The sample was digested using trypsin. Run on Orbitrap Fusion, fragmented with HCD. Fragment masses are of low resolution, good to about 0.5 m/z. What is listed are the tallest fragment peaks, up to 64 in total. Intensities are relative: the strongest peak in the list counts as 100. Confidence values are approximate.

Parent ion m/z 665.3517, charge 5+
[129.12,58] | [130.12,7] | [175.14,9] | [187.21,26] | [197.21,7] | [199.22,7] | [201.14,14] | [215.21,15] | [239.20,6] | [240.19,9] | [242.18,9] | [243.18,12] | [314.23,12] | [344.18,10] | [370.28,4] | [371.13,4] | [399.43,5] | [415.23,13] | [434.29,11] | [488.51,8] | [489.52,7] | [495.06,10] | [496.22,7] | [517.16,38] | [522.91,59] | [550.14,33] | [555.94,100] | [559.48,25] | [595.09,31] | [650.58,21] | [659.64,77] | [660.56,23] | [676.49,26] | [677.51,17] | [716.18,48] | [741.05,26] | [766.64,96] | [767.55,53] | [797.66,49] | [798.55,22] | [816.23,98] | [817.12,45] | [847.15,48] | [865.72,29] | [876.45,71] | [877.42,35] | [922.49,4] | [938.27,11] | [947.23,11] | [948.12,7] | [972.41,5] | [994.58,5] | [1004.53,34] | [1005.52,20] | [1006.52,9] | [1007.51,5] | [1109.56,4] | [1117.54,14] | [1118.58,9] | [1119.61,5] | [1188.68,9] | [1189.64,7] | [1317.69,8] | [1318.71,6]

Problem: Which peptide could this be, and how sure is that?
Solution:
#1 KQLEETQHDKDQLVVTIEALKAELEQMR 99%

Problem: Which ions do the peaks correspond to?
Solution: 175.14: y1; 434.29: y3; 676.49: y5; 876.45: y7; 1004.53: y8; 1117.54: y9; 559.48: y9^2+; 1188.68: y10; 595.09: y10^2+; 1317.69: y11; 659.64: y11^2+; 716.18: y12^2+; 766.64: y13^2+; 816.23: y14^2+; 922.49: y16^2+; 129.12: b2^2+; 370.28: b3; 994.58: b8; 1109.56: b9; 741.05: b12^2+; 797.66: b13^2+; 847.15: b14^2+; 947.23: b16^2+; 239.20: b2-18; 240.19: b2-17; 938.27: b16-18^2+; 865.72: y15^2+ or y22^3+; 877.42: y7 iso1; 1005.52: y8 iso1; 1118.58: y9 iso1; 1189.64: y10 iso1; 1318.71: y11 iso1

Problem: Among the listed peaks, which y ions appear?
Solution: y1, y3, y5, y7, y8, y9, y10, y11, y12, y13, y14 and y16.